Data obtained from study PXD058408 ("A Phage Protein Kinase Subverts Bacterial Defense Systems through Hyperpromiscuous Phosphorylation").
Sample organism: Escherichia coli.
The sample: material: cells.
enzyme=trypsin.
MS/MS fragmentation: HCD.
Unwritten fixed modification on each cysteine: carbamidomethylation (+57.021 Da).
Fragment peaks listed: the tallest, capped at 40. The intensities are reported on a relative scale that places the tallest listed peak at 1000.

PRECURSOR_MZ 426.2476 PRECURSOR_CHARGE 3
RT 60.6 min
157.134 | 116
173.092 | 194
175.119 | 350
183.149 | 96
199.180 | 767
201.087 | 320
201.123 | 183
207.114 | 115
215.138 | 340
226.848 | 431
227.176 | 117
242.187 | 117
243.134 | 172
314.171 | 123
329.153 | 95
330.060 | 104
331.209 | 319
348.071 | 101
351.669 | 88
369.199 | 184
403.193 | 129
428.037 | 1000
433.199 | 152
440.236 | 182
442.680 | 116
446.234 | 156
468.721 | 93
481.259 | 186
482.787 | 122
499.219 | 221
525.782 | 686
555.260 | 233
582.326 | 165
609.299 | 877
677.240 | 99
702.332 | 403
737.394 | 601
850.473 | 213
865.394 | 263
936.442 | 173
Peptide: LIAEIKYDGVR
Reliability: 0.99
Modified residues: none
Theoretical neutral mass: 1275.7187 Da
Error: +1.8 ppm
Intensity explained: 57%
Backbone bonds with an ion: 8 of 10
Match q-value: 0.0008
Neutral mass: 1275.721 Da
Cleavage: one end was not made by the enzyme
Explained peaks:
  173.092 internal AE-CO
  175.119 y1
  199.180 a2
  201.087 internal AE
  215.138 internal EI-CO
  227.176 b2
  242.187 internal IK
  243.134 internal EI
  314.171 internal IAE
  331.209 y3
  369.199 y6++
  446.234 y4
  481.259 y8-H2O++
  525.782 y9++
  582.326 y10++
  609.299 y5
  737.394 y6
  850.473 y7